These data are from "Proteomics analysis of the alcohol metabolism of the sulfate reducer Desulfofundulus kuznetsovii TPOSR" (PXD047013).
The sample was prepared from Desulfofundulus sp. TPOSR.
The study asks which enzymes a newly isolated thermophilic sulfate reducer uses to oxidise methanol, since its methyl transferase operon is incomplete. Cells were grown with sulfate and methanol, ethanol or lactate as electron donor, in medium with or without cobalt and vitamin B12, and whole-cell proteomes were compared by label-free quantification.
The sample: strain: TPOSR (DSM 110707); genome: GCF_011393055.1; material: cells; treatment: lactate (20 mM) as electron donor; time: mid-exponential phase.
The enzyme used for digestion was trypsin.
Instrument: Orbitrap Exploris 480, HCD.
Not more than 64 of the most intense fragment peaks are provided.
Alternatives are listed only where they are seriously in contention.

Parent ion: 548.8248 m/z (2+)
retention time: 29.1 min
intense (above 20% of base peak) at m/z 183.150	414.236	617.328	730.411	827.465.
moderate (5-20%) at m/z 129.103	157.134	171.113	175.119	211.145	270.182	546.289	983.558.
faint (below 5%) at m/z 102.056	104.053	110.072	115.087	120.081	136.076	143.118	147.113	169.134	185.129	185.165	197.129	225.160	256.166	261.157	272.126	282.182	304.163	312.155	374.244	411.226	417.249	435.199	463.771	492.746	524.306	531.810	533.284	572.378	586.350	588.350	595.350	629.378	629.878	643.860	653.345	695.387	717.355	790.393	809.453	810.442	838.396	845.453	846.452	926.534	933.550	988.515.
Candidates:
  IGVPENILNK: almost certain, 99%
PTMs: none; Calculated monoisotopic mass: 1095.6288 Da; Mass error: +5.7 ppm; Bond coverage: 7 of 9; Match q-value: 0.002; Precursor neutral mass: 1095.635 Da
Interpreted peaks:
* 102.056 = E immonium
* 129.103 = y1-H2O
* 143.118 = a2
* 147.113 = y1
* 169.134 = int VP-CO
* 171.113 = b2
* 197.129 = int VP
* 261.157 = y2
* 270.182 = b3
* 374.244 = y3
* 414.236 = y7++
* 463.771 = y8++
* 730.411 = y6
* 809.453 = y7-H2O
* 810.442 = y7-NH3
* 827.465 = y7
* 926.534 = y8
* 983.558 = y9